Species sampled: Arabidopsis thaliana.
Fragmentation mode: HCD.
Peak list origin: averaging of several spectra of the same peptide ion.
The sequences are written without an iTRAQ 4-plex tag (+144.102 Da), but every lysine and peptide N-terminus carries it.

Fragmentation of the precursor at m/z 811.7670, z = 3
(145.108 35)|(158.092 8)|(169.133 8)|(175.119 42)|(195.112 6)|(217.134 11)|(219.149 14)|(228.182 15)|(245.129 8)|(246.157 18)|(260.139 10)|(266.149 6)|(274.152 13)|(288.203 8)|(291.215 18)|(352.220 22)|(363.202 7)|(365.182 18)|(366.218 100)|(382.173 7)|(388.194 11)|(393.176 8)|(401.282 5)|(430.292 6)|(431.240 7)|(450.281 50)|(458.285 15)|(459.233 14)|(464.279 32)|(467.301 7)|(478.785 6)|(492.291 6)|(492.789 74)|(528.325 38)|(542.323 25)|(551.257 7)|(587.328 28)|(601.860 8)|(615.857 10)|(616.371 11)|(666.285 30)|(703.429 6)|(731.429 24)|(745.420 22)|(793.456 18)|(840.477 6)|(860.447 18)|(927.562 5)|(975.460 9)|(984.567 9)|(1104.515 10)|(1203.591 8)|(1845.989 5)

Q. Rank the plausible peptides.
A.
  EGGAKPVGVFVEDDENTILR - 99%

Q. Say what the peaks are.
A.
ion	m/z
cleaved tag	145.108
y1-NH3	158.092
y1	175.119
a1	246.157
b1	274.152
y2	288.203
b5²⁺	366.218
b3	388.194
y3	401.282
a4	431.240
int. GGAK	458.285
b4	459.233
b7²⁺	464.279
b8²⁺	492.789
b9²⁺	542.323
b10²⁺	615.857
y5	616.371
a5	703.429
b5	731.429
y6	745.420
y7	860.447
b8	984.567
y9	1104.515
y10	1203.591

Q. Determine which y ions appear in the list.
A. y1, y2, y3, y5, y6, y7, y9 and y10.